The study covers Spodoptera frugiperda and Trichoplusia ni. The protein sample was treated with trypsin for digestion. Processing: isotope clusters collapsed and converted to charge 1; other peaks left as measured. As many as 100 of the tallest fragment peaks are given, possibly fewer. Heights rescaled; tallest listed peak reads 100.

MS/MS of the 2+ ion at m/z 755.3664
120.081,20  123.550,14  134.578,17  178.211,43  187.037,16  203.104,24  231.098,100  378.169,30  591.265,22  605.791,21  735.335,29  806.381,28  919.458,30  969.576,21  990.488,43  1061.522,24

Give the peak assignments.
* 120.081 = imm. F
* 203.104 = a2
* 231.098 = b2
* 378.169 = b3
* 735.335 = y6
* 806.381 = y7
* 919.458 = y8
* 990.488 = y9
* 1061.522 = y10

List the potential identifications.
TEFAAALADDLNMK, probability 99%

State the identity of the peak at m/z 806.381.
That's y7 at m/z 806.381, in other words the last 7 residues (ADDLNMK), charge 1+.

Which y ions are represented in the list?
y6, y7, y8, y9 and y10.

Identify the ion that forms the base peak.
The signal at m/z 231.098 is annotated b2: the first 2 residues (TE), charge 1+.

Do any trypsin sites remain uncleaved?
None present.